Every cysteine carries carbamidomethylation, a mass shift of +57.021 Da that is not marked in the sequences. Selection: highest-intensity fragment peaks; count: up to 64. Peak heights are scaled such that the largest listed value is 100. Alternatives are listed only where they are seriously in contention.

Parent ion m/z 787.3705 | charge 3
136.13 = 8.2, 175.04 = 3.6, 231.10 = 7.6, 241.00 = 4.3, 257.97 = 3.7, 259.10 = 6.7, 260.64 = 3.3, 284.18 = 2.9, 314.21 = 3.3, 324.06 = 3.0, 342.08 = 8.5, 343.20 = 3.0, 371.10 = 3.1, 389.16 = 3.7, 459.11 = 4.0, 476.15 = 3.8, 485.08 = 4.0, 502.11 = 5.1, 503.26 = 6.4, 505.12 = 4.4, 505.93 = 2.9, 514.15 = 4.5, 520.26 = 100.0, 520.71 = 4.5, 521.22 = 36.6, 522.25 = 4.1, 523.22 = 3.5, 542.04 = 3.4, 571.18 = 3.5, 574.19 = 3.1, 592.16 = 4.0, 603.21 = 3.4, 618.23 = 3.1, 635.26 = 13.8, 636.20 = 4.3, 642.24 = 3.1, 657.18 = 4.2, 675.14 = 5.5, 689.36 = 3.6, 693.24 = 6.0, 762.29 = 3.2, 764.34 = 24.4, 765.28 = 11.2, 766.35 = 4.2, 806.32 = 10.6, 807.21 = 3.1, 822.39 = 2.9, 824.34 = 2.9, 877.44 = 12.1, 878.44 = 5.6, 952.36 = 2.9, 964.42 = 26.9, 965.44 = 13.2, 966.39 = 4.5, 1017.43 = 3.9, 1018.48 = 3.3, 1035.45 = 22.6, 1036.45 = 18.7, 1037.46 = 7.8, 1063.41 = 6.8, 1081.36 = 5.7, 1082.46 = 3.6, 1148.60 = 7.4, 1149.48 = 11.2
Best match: EETYSTIQEMLASLEDPFTR (confidence 0.99)
PTMs: none; Intensity explained: 67%; Cleavages seen: 11 of 19; Protein: Carboxyl-terminal-processing protease (Tery_1138, Q116S4); Order not fixed by the main ion series: E1-I7, P17-T19
Assignments:
136.13: immonium Y
175.04: y1
231.10: a2
260.64: y4 2+
342.08: b3-H2O
503.26: y4-NH3
505.12: b4-H2O
520.26: y4
592.16: b5-H2O
618.23: y5-NH3
635.26: y5
636.20: y5 isotope
693.24: b6-H2O
764.34: y6
765.28: y6 isotope
806.32: b7-H2O
807.21: b7-H2O isotope
824.34: b7
877.44: y7
878.44: y7 isotope
952.36: b8
964.42: y8
965.44: y8 isotope
1017.43: y9-H2O
1035.45: y9
1036.45: y9 isotope
1063.41: b9-H2O
1081.36: b9
1082.46: b9 isotope
1148.60: y10

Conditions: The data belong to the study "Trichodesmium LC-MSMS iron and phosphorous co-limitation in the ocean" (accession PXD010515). Biological source: Trichodesmium erythraeum IMS101. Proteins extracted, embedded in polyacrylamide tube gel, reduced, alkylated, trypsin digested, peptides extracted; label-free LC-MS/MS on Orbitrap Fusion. Conditions of this sample: strain: IMS101. Proteins were proteolysed with trypsin. MS instrument: Orbitrap Fusion. The fragment scans are low resolution (about ±0.5 m/z).